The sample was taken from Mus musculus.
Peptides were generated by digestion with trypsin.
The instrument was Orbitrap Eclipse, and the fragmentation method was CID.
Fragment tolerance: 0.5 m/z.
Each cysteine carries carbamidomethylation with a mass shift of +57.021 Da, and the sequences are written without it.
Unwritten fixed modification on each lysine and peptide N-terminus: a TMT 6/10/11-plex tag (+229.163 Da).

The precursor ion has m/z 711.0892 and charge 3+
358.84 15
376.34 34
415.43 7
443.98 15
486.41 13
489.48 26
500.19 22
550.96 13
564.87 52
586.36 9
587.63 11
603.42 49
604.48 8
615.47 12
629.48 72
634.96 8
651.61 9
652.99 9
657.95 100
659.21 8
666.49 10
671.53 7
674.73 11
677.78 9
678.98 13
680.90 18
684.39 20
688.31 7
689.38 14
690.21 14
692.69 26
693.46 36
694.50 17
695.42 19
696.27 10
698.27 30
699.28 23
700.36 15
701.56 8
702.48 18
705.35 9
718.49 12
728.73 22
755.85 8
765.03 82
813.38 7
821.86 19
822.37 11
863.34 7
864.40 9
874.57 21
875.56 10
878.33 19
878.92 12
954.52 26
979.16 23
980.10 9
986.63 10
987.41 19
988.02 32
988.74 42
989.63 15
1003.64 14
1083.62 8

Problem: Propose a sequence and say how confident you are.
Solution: KELGLEEGVDNLK
P(correct): 0.99
Alternatives: none found

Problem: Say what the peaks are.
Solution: 376.34 y1; 489.48 y2; 603.42 y3; 718.49 y4; 874.57 y6; 1003.64 y7; 587.63 b1; 358.84 b2²⁺; 415.43 b3²⁺; 443.98 b4²⁺; 564.87 b6²⁺; 629.48 b7²⁺; 657.95 b8²⁺; 765.03 b10²⁺; 822.37 b11²⁺; 878.92 b12²⁺; 755.85 b10-H2O²⁺; 705.35 precursor-H2O³⁺; 604.48 y3 13C; 875.56 y6 13C

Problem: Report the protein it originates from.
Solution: DnaJ homolog subfamily C member 9 (Dnajc9, Q91WN1), residues 205 to 217.

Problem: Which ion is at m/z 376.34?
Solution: The ion y1 accounts for m/z 376.34: the last residue (K), charge 1+.